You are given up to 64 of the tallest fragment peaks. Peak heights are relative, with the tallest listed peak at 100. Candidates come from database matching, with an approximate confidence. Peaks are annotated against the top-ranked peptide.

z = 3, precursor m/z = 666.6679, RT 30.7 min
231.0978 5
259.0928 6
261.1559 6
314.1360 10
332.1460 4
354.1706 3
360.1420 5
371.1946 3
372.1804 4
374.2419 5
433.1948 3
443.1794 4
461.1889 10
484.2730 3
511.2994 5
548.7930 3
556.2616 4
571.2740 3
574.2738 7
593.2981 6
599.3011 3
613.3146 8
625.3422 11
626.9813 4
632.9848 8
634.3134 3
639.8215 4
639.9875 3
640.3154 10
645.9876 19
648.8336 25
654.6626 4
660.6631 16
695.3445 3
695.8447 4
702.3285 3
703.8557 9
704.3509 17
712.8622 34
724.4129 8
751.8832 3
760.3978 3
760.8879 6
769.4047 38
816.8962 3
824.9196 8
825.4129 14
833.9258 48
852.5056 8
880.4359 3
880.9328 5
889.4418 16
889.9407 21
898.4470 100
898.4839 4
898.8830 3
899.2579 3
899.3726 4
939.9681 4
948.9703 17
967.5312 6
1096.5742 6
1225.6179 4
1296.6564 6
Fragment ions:
TE internal: 231.0978
EE internal: 259.0928
y2: 261.1559
b3-H2O: 314.1360
b3: 332.1460
TEE internal: 360.1420
ELQ internal: 371.1946
EEL internal: 372.1804
y3: 374.2419
a4: 433.1948
b4-H2O: 443.1794
b4: 461.1889
y8²⁺: 484.2730
y4: 511.2994
y9²⁺: 548.7930
b5-H2O: 556.2616
b5: 574.2738
y15³⁺: 599.3011
y10²⁺: 613.3146
y5: 625.3422
y16³⁺: 632.9848
y11-H2O²⁺: 639.8215
y11-NH3²⁺: 640.3154
y11²⁺: 648.8336
p-H2O³⁺: 660.6631
b6: 702.3285
y12-H2O²⁺: 703.8557
y12-NH3²⁺: 704.3509
y12²⁺: 712.8622
y6: 724.4129
y13-H2O²⁺: 760.3978
y13-NH3²⁺: 760.8879
y13²⁺: 769.4047
y14-H2O²⁺: 824.9196
y14-NH3²⁺: 825.4129
y14²⁺: 833.9258
y7: 852.5056
y15-H2O²⁺: 889.4418
y15-NH3²⁺: 889.9407
y15²⁺: 898.4470
y16-H2O²⁺: 939.9681
y16²⁺: 948.9703
y8: 967.5312
y9: 1096.5742
y10: 1225.6179
y11: 1296.6564
Leading candidate: TTEELQAEEDKVNHINK
ID confidence: 50%
Other candidates: TTEELQAEEDKVNHLNK [50%]

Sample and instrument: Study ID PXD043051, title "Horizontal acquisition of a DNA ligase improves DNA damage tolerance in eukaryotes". Species sampled: Adineta vaga. Recorded for this sample: material: whole animal soluble protein extract. Proteins were subjected to digestion with trypsin. The experiment used timsTOF Pro as its mass spectrometer.